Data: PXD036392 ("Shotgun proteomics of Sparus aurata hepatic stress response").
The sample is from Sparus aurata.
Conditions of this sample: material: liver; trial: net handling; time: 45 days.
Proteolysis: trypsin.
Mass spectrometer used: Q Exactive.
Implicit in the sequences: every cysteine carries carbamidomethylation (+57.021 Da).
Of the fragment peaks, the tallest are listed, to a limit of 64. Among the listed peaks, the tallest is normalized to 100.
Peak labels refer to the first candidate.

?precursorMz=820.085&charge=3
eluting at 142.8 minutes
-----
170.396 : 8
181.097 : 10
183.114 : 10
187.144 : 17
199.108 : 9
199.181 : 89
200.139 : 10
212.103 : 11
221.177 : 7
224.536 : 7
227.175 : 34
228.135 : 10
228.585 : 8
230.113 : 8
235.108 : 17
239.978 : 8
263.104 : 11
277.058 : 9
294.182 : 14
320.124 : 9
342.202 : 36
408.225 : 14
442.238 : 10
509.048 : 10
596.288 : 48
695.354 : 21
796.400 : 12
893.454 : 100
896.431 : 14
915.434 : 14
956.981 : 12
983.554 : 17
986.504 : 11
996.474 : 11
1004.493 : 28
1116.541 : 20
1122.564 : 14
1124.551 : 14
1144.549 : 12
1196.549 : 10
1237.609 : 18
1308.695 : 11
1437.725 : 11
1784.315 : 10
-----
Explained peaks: -
ID: unidentified
Measured neutral mass: 2457.233 Da